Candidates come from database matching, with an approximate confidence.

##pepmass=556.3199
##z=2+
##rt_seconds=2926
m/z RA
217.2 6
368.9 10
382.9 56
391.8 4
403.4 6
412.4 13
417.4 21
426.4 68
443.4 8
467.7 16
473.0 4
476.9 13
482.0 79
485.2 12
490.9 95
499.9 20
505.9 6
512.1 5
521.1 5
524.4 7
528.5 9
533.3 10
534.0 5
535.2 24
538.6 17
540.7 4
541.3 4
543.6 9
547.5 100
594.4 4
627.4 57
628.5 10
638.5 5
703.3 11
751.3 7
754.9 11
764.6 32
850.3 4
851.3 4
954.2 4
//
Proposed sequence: (tmt)-VNLAHSEI - 90%
Elemental formula: C46[13C]4H83N12[15N]O15
Intensity explained: 57%
Cleavages seen: 4 of 7
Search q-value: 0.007
Species: Homo sapiens
Measured neutral mass: 1110.625 Da
Residues the ladder does not order: V1-N2, L3-A4, S6-E7
Ions assigned: b5++ at 382.9 | b6++ or b2-NH3 at 426.4 | b2 at 443.4 | y4 at 485.2 | b7++ at 490.9 | a3 at 528.5 | precursor-H2O++ at 547.5 | b4 at 627.4 | b4 isotope at 628.5 | b5 at 764.6

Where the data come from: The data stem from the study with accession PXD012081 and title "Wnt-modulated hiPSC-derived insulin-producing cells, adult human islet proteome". The sample was prepared from Homo sapiens. Conditions of this sample: run type: fraction series; material: hiPSC-derived pancreatic endocrine cells and adult pancreatic islets (mixed in TMT pool); extract: basic pH reversed-phase peptide fraction. The protease used was trypsin. Instrument used: Orbitrap Fusion. Fragmentation used: CID. Expect fragment mass errors of up to 0.5 m/z.